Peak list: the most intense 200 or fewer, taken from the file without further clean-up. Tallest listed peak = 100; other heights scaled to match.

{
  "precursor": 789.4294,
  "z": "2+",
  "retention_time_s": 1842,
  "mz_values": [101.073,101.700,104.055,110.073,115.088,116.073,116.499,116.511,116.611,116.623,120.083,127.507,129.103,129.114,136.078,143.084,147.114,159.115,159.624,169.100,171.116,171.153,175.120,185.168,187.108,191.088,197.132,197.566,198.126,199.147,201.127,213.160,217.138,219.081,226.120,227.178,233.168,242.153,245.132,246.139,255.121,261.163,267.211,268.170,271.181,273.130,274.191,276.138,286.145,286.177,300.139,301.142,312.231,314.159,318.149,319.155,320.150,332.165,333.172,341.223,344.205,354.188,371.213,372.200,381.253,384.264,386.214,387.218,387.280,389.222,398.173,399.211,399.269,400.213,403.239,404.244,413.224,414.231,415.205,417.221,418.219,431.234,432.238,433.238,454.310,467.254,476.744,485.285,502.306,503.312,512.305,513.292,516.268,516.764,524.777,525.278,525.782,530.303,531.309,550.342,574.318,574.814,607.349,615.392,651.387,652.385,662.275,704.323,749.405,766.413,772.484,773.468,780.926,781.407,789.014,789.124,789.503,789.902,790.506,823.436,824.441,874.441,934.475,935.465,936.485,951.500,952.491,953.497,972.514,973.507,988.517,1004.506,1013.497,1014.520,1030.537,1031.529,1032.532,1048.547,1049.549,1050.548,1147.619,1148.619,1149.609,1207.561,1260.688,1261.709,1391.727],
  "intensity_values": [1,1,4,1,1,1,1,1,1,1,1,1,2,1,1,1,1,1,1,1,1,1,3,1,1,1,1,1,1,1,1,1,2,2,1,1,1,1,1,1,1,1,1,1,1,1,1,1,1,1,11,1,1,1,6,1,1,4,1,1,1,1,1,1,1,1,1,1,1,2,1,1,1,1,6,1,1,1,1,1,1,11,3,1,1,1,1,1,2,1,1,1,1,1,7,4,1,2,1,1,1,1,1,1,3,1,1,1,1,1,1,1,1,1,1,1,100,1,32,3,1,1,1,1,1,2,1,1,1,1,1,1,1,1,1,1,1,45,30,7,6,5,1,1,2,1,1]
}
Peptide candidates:
1) VSMIVPQGDTYLVR, 99%
Molecular formula: C70H116N18O21S | Share of listed intensity explained: 52% | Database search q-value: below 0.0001 | Species: Nitratidesulfovibrio vulgaris | Neutral mass: 1576.844 Da
Fragment matches: 101.073 is Imm-Q, 104.055 is Imm-M, 129.114 is Imm-R, 136.078 is Imm-Y, 159.115 is a2, 169.100 is b2-H2O, 175.120 is y1, 187.108 is b2, 197.132 is internal-VP, 198.126 is internal-PQ-CO, 213.160 is internal-IV, 217.138 is internal-MI-CO, 219.081 is internal-SM, 226.120 is internal-PQ, 245.132 is internal-MI, 274.191 is y2, 300.139 is b3-H2O, 301.142 is b3-H2O iso1, 318.149 is b3, 319.155 is b3 iso1, 332.165 is internal-SMI, 333.172 is internal-SMI iso1, 344.205 is internal-MIV, 403.239 is a4, 404.244 is a4 iso1, 413.224 is b4-H2O, 414.231 is b4-H2O iso1, 431.234 is b4, 432.238 is b4 iso1, 433.238 is b4 iso2, 502.306 is a5, 503.312 is a5 iso1, 516.268 is y9-NH3²⁺, 524.777 is y9²⁺, 525.278 is y9²⁺ iso1, 525.782 is y9²⁺ iso2, 530.303 is b5, 531.309 is b5 iso1, 550.342 is y4, 651.387 is y5, 652.385 is y5 iso1, 766.413 is y6, 823.436 is y7, 824.441 is y7 iso1, 934.475 is y8-NH3, 951.500 is y8, 1030.537 is y9-H2O, 1031.529 is y9-NH3, 1032.532 is y9-NH3 iso1, 1048.547 is y9, 1049.549 is y9 iso1, 1050.548 is y9 iso2, 1147.619 is y10, 1148.619 is y10 iso1

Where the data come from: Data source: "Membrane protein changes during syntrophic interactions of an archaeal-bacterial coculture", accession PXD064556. The study covers Nitratidesulfovibrio vulgaris str. Hildenborough and Methanococcus maripaludis S2. Cleavage enzyme: trypsin. The measurements used Orbitrap Exploris 480 as the mass spectrometer and HCD for fragmentation.